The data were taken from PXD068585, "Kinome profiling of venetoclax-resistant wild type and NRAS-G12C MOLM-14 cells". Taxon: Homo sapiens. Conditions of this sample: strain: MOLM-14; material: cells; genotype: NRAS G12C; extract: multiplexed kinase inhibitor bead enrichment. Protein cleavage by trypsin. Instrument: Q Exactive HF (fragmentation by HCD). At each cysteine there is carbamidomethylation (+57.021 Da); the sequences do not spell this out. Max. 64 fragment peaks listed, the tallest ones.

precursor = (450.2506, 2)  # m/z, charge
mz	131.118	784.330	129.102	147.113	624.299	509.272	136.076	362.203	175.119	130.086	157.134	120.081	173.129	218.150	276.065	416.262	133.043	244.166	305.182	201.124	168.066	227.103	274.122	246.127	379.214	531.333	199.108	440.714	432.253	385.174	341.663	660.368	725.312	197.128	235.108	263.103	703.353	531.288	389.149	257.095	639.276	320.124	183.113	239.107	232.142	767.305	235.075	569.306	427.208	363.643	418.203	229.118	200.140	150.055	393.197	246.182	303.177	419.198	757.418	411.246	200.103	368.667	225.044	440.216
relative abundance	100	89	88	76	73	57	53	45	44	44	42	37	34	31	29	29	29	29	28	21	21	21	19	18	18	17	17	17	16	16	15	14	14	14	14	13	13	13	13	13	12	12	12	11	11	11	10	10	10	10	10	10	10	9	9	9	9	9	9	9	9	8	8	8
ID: AAPEVISGR
Confidence: 0.90
Molecular formula: C38H66N12O13 | Calculated mass: 898.4872 Da | Precursor mass error: -0.6 ppm | Matched intensity: 8% | Measured neutral mass: 898.487 Da | Cleavage: one end was not made by the enzyme | Order taken from the database: I6-S7
Interpreted peaks: {"y1": 175.119, "y2": 232.142, "y7²⁺": 379.214, "y4": 432.253, "y5": 531.333, "y6": 660.368, "y7": 757.418}